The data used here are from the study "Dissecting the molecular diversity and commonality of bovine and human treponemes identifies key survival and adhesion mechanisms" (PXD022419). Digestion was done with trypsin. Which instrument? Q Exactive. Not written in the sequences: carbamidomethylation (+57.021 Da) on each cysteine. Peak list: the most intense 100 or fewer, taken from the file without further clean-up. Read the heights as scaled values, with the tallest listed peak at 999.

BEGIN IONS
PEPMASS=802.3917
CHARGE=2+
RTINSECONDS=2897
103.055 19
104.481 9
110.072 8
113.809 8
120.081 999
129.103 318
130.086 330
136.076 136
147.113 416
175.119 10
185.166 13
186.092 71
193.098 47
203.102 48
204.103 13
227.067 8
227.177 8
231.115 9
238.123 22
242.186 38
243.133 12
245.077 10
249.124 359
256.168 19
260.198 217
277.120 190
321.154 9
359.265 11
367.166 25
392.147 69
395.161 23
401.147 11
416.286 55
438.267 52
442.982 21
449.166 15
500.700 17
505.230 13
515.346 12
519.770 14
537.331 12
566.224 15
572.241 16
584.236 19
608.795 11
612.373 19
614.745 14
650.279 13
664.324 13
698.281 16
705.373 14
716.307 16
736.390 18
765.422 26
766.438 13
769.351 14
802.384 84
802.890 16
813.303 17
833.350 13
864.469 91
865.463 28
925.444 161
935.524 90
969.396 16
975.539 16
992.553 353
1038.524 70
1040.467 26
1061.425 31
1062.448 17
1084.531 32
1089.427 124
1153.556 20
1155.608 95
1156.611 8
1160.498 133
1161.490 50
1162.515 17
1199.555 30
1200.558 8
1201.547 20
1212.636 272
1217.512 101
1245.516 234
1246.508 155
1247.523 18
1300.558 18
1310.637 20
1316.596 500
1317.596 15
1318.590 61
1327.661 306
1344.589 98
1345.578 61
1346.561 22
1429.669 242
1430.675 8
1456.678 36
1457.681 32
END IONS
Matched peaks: nothing assigned
Rank 1: not identified
Observed mass: 1602.769 Da